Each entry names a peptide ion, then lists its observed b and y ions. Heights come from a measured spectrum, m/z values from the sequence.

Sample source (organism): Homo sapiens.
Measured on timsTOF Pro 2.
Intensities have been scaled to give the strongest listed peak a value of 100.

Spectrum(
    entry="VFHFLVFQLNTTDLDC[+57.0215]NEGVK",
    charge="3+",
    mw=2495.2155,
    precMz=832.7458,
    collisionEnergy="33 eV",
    mass=np.array([975.97,890.49,1131.64,934.43,1033.00,566.32,575.76,1150.50,821.35,1049.46]),
    relInt=np.array([100,84,70,68,56,53,44,44,36,32]),
    label=["b16++","b7","b9","y8","b17++","b9++","y10++","y10","y7","y9"]
)

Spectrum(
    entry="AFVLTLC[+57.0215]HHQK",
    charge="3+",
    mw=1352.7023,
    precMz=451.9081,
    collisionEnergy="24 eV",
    mass=np.array([568.31,462.23,411.71,412.23,518.77,709.32,822.40,923.45,1036.54]),
    relInt=np.array([100,93,68,67,67,59,58,37,7]),
    label=["y9++","y7++","y6++","y3","y8++","y5","y6","y7","y8"]
)

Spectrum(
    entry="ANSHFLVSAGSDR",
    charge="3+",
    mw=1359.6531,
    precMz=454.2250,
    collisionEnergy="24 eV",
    mass=np.array([505.24,856.43,592.27,670.33,557.25]),
    relInt=np.array([100,94,93,81,65]),
    label=["y5","b8","y6","b6","b5"]
)

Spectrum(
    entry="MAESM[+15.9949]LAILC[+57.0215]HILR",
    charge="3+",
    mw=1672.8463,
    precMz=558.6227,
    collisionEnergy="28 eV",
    mass=np.array([498.29,538.35,771.91,995.58,671.87,811.46,750.32,1108.67,554.84,698.38,924.54]),
    relInt=np.array([100,92,92,74,70,58,54,54,45,36,20]),
    label=["y8++","y4","y13++","y8","y11++","y6","b7","y9","y9++","y5","y7"]
)

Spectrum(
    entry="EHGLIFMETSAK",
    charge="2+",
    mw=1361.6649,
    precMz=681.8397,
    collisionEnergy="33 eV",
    mass=np.array([697.37,324.13,267.11,926.47,406.23,437.21,535.27,1096.57,813.38]),
    relInt=np.array([100,79,69,67,65,56,47,44,33]),
    label=["b6","b3","b2","y8","y4","b4","y5","y10","y7"]
)

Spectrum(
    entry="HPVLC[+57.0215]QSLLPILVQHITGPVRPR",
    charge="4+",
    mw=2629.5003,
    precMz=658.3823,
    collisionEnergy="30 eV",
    mass=np.array([935.48,580.84,630.37,411.70,304.15,791.98,868.49,448.28,1048.56,235.12,524.78,735.36,1259.73,686.91,848.52,782.46,516.81,948.58,822.39,743.45,905.06,1032.61,447.27,607.30,975.55]),
    relInt=np.array([100,68,66,65,63,53,53,52,52,51,48,46,45,42,39,38,38,36,30,27,27,26,19,17,3]),
    label=["b8","y10++","y11++","b7++","b5++","y14++","b15++","y8++","b9","b2","b9++","b6","y11","y12++","y15++","y7","y9++","y17++","b7","y13++","y16++","y9","b4","b5","b17++"]
)

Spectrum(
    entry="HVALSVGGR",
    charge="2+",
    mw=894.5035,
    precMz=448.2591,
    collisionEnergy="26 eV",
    mass=np.array([659.38,308.17,758.45,388.23,237.13,588.35,475.26,508.29]),
    relInt=np.array([100,46,41,30,26,23,17,17]),
    label=["y7","b3","y8","y4","b2","y6","y5","b5"]
)

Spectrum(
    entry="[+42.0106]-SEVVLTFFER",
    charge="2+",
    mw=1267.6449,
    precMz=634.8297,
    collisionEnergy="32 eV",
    mass=np.array([451.23,570.31,818.43,965.50,1094.54,358.16]),
    relInt=np.array([100,62,55,53,46,28]),
    label=["y3","b5","b7","b8","b9","b3"]
)